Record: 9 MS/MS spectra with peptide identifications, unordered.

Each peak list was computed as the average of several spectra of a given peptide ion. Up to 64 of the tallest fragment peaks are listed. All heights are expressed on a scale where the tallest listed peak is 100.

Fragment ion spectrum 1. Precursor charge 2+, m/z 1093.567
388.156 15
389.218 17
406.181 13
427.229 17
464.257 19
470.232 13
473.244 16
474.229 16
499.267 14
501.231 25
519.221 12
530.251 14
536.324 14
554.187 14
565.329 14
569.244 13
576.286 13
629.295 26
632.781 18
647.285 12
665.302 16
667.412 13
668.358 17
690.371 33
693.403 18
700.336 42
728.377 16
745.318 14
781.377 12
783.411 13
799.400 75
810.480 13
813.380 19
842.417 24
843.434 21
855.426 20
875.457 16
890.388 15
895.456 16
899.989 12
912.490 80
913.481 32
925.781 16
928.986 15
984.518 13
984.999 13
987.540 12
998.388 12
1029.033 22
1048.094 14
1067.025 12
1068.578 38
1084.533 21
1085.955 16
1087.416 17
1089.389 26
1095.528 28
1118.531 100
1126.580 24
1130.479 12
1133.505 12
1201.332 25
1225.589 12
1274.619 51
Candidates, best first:
1. MAQGIQAVLGVGGEWLNDLSK	strong, 90%
Modifications: none
Molecular formula: C96H156N26O30S
Annotation: y5 576.286, y7 875.457, y10 1118.531, y12 1274.619, y16 2+ 843.434, y17 2+ 899.989, b4 388.156, b5 501.231, b6 629.295, b7 700.336, b8 799.400, b9 912.490, b11 1068.578, b8-H2O 781.377, b9-NH3 895.456, a5 473.244, prec-H2O 2+ 1084.533, int(QGIQ) 427.229, b9 isotope 913.481

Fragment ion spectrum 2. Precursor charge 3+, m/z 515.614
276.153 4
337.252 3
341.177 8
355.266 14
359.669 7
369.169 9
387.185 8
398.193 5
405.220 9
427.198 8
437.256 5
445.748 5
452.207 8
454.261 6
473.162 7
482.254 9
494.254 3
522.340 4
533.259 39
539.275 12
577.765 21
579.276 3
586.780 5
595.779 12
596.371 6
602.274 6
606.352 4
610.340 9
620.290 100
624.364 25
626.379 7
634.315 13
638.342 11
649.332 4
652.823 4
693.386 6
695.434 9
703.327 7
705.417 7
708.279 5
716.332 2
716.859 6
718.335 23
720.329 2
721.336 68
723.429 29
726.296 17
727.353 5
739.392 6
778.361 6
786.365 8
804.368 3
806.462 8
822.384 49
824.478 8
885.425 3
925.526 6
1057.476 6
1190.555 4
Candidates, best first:
1. LKLPN[Deamidated]GVTTSEQTR	strong, 90%
Modifications: deamidation on N5
Molecular formula: C65H113N19O24
Protein: Ferredoxin--nitrite reductase, chloroplastic (NIR, P17847)
Protein's organism: Zea mays
Annotation: y4 533.259, y5 620.290, y6 721.336, y7 822.384, y11 1190.555, y11 2+ 595.779, b3 355.266, b6 624.364, b7 723.429, b8 824.478, b9 925.526, y5-H2O 602.274, y6-H2O 703.327, y7-H2O 804.368, y11-H2O 2+ 586.780, b3-H2O 337.252, b6-H2O 606.352, b7-H2O 705.417, b8-H2O 806.462, b9-H2O 2+ 454.261, a6 596.371, a7 695.434, int(PN[Deamidated]GV) 369.169

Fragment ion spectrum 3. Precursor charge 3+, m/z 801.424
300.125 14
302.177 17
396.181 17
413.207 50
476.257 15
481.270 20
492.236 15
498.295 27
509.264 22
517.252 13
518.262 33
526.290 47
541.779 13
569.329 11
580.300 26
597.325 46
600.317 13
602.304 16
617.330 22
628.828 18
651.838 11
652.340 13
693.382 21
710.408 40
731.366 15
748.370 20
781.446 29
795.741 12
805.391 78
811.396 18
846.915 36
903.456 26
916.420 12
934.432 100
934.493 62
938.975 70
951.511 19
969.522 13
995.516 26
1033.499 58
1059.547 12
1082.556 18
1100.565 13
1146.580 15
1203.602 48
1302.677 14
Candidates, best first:
1. LGNQIAIASTMVGLVEGMVYAHK	very strong, 99%
Modifications: none
Molecular formula: C106H176N28O31S2
Annotation: y4 518.262, y5 617.330, y6 748.370, y7 805.391, y8 934.432, y9 1033.499, y9 2+ 517.252, y10 1146.580, y11 1203.602, y11 2+ 602.304, y12 1302.677, y12 2+ 651.838, y15 2+ 811.396, y16 2+ 846.915, y17 2+ 903.456, y18 2+ 938.975, y19 2+ 995.516, y20 2+ 1059.547, b4 413.207, b5 526.290, b6 597.325, b7 710.408, b8 781.446, b10 969.522, b11 1100.565, y8-H2O 916.420, b4-NH3 396.181, b5-NH3 509.264, b6-NH3 580.300, b7-NH3 693.382, b10-H2O 951.511, b11-H2O 1082.556, a5 498.295, a6 569.329, prec-NH3 3+ 795.741, int(GNQ) 300.125, y12 2+ isotope 652.340

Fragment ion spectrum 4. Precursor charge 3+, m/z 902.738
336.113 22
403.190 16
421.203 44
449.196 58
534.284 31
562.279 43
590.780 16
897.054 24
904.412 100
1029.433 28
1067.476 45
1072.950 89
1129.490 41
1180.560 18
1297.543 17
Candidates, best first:
1. LN[Deamidated]GYISSDC[Carbamidomethyl]DSVDVLYNNQHYTK	strong, 90%
Modifications: deamidation on N2 and carbamidomethylation on C9
Molecular formula: C116H172N30O43S
Annotation: y7 904.412, y8 1067.476, y9 1180.560, y9 2+ 590.780, y17 2+ 1029.433, y18 2+ 1072.950, y19 2+ 1129.490, b4 449.196, b5 562.279, a4 421.203, a5 534.284, prec-NH3 3+ 897.054, int(N[Deamidated]GY) 336.113

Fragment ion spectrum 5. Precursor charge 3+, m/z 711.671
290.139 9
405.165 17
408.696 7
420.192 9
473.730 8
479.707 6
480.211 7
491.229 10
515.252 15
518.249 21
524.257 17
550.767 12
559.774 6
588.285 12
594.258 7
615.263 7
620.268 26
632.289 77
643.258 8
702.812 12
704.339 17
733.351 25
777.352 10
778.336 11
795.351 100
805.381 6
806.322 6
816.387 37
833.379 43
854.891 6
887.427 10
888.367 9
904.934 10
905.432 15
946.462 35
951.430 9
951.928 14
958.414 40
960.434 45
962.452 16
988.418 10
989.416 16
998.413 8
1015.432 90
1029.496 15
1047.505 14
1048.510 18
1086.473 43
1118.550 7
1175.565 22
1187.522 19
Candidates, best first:
1. NVPNHAAELTAGYYNLDDR	very strong, 99%
Modifications: none
Molecular formula: C92H137N27O32
Protein: Beta-amylase (BMY1, P55005)
Protein's organism: Zea mays
Annotation: y2 290.139, y3 405.165, y4 518.249, y5 632.289, y6 795.351, y7 958.414, y7 2+ 479.707, y8 1015.432, y9 1086.473, y10 1187.522, y10 2+ 594.258, y15 2+ 854.891, y17 2+ 960.434, b7 704.339, b8 833.379, b9 946.462, b9 2+ 473.730, b10 1047.505, b10 2+ 524.257, b11 1118.550, b11 2+ 559.774, b12 1175.565, b12 2+ 588.285, y5-NH3 615.263, y6-H2O 777.352, y6-NH3 778.336, y8-NH3 998.413, y17-H2O 2+ 951.430, y17-NH3 2+ 951.928, b10-H2O 1029.496, b10-H2O 2+ 515.252, b11-H2O 2+ 550.767, a8 805.381, int(PNHA) 420.192, int(PNHAA) 491.229, int(PNHAAE) 620.268, y7 2+ isotope 480.211, b10 isotope 1048.510

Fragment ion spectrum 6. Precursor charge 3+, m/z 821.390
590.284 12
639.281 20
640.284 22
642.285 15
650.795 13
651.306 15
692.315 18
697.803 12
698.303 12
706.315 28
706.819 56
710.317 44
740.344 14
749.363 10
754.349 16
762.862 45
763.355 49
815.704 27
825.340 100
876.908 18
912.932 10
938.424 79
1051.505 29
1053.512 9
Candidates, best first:
1. LPAFHTC[Carbamidomethyl]VGANDQLLDADWYR	strong, 90%
Modifications: carbamidomethylation on C7
Molecular formula: C110H160N30O33S
Annotation: y4 639.281, y5 710.317, y6 825.340, y7 938.424, y8 1051.505, y9 2+ 590.284, y12 2+ 740.344, b12 2+ 642.285, b13 2+ 706.315, b14 2+ 762.862, b16 2+ 876.908, b13-NH3 2+ 697.803, b14-NH3 2+ 754.349, prec-NH3 3+ 815.704, b13-NH3 2+ isotope 698.303, b14 2+ isotope 763.355

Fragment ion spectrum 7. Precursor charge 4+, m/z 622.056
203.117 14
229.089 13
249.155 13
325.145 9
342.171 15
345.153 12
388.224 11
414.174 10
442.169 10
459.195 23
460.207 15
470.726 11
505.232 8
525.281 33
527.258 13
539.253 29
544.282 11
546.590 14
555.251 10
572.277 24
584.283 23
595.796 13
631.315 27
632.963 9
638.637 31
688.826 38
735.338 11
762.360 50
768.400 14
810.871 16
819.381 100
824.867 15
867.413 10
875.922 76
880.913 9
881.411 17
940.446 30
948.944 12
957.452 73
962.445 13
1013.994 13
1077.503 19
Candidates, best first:
1. MVNNIYLNFDALHGDKDHGGVR	very strong, 99%
Modifications: none
Molecular formula: C108H165N33O33S
Annotation: y4 388.224, y5 525.281, y7 768.400, y9 940.446, y9 2+ 470.726, y10 1077.503, y10 2+ 539.253, y11 2+ 595.796, y12 2+ 631.315, y13 2+ 688.826, y14 2+ 762.360, y15 2+ 819.381, y15 3+ 546.590, y16 2+ 875.922, y16 3+ 584.283, y17 2+ 957.452, y17 3+ 638.637, y18 2+ 1013.994, b3 345.153, b4 459.195, b5 572.277, b6 735.338, y15-NH3 2+ 810.871, y16-NH3 2+ 867.413, y17-NH3 2+ 948.944, b4-NH3 442.169, b5-NH3 555.251, a2 203.117, a5 544.282, int(NN) 229.089, int(NNI) 342.171, int(NNIY) 505.232

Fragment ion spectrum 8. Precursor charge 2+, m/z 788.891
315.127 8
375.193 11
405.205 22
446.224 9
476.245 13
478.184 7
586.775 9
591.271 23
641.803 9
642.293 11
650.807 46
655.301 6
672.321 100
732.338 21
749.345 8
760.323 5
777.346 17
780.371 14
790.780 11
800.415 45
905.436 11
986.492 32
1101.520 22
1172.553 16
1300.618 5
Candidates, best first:
1. LYQADWKPEAAER	very strong, 99%
Modifications: none
Molecular formula: C71H105N19O22
Annotation: y3 375.193, y4 446.224, y6 672.321, y7 800.415, y8 986.492, y9 1101.520, y10 1172.553, y10 2+ 586.775, y11 1300.618, y11 2+ 650.807, y12 2+ 732.338, b3 405.205, b4 476.245, b5 591.271, b6 777.346, b7 905.436, y6-NH3 655.301, y11-H2O 2+ 641.803, y11-NH3 2+ 642.293, b6-NH3 760.323, a6 749.345, prec-NH3 2+ 780.371, int(QAD) 315.127, int(YQAD) 478.184

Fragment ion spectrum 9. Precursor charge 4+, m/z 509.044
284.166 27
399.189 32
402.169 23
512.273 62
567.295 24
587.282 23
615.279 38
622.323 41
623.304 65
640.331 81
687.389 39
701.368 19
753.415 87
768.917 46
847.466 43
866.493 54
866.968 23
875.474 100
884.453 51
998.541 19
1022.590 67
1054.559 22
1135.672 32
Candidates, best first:
1. LGLGGVYTHLGVLLQLDHK	very strong, 99%
Modifications: none
Molecular formula: C94H153N25O25
Annotation: y2 284.166, y3 399.189, y4 512.273, y5 640.331, y6 753.415, y7 866.493, y9 1022.590, y10 1135.672, y12 2+ 687.389, y13 2+ 768.917, b17 2+ 875.474, y5-H2O 622.323, y5-NH3 623.304, b17-NH3 2+ 866.968, int(YTH) 402.169

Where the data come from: The sample comes from Zea mays. Fragmentation used: CID.